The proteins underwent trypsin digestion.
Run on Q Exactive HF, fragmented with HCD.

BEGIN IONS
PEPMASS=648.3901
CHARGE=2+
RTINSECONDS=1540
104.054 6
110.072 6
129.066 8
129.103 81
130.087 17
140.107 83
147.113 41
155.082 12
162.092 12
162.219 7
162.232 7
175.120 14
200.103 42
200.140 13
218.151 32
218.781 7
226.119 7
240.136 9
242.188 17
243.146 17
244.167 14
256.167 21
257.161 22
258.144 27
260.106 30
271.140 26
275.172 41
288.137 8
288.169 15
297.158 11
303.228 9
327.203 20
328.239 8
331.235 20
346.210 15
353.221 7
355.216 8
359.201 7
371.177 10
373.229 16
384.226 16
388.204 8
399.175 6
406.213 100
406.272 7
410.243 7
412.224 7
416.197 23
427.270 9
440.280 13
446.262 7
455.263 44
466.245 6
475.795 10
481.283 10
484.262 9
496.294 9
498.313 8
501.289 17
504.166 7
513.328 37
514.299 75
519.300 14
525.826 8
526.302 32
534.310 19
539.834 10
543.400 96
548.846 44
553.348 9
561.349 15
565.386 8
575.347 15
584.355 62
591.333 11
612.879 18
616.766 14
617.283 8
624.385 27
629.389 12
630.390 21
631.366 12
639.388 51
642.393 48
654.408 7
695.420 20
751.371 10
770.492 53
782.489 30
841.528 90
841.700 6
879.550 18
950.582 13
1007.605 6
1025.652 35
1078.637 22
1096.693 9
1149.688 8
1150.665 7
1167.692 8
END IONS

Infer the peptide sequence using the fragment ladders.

The neutral mass of the precursor (m/z 648.3901, 2+) is 1294.766 Da.

y-ion series, C-terminus onward, starting at 19.018 (water plus a proton):
y1 147.113: +128.095 = K
y2 218.151: +71.038 = A
y(n) 346.210: +128.059 = a gap consistent with Q, or A + G
y(n) 514.299: +168.089 = a gap consistent with A + P
y(n) 642.393: +128.094 = K
y(n) 770.492: +128.099 = K
y(n) 841.528: +71.036 = A
y(n) 1025.652: +184.124 = a gap consistent with A + L/I
y(n) 1096.693: +71.041 = A
Intact peptide (MH+) less the final y ion: 199.08 = a gap consistent with A + Q

We read the b series from the N-terminus, starting from a proton (1.007):
b(n) 129.066: +128.059 = a gap consistent with Q, or A + G
b(n) 200.103: +71.037 = A
b(n) 271.140: +71.037 = A
b(n) 455.263: +184.123 = a gap consistent with A + L/I
b(n) 526.302: +71.039 = A
b(n) 782.489: +256.187 = maybe K + K
b(n) 879.550: +97.061 = P
b(n) 950.582: +71.032 = A
b(n) 1007.605: +57.023 = G
b(n) 1078.637: +71.032 = A
b(n) 1149.688: +71.051 = A
Taking water and the last b ion from MH+ leaves 128.07 = K

Sequence with mass gaps: <128.059>AA<184.123>AKKPAGAAK.

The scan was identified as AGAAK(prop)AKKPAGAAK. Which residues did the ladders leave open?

Gap 128.059 -> AG (128.059)
Gap 184.123 -> K(prop) (184.121)
The peptide's calculated mass is 1294.772 Da.

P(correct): 90%
Assigned peaks: [(129.07, "b2"), (129.10, "y1-H2O"), (130.09, "y1-NH3"), (147.11, "y1"), (200.10, "b3"), (200.14, "y2-H2O"), (218.15, "y2"), (226.12, "internal-PAG"), (243.15, "a4"), (256.17, "internal-AK(prop)"), (271.14, "b4"), (297.16, "internal-PAGA"), (327.20, "internal-AAK(prop)"), (346.21, "y4"), (384.23, "internal-GAAK(prop)"), (427.27, "a5"), (440.28, "b9^2"), (455.26, "b5"), (475.80, "b10^2"), (513.33, "y10^2"), (514.30, "y6"), (526.30, "b6"), (548.85, "y11^2"), (575.35, "b13^2"), (612.88, "y13^2"), (639.39, "precursor-H2O^2"), (642.39, "y7"), (770.49, "y8"), (782.49, "b8"), (841.53, "y9"), (879.55, "b9"), (950.58, "b10"), (1007.61, "b11"), (1025.65, "y10"), (1078.64, "b12"), (1096.69, "y11"), (1149.69, "b13")]